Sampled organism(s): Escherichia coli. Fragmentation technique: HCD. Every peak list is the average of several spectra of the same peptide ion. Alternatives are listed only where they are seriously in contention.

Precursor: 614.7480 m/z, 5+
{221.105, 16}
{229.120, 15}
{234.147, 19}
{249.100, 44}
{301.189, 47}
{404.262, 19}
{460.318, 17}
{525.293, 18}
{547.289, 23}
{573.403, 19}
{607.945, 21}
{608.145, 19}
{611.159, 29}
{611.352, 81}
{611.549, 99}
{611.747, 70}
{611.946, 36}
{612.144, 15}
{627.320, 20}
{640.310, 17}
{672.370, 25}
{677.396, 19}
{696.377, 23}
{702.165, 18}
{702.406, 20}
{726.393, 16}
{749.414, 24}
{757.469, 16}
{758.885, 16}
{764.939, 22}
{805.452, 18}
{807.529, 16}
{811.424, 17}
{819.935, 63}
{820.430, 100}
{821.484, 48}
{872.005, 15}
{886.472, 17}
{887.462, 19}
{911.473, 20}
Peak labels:
y2 234.147
b2-NH3 249.100
y7(2+) 404.262
y4 460.318
y5 573.403
parent-H2O(5+) 611.159
parent-NH3(5+) 611.352
parent-NH3(5+)+i 611.549
parent-NH3(5+)+2i 611.747
parent-NH3(5+)+3i 611.946
Proposed peptide: QHVADHLAKLEKWQTHLINPHIILSK (prob. 0.60)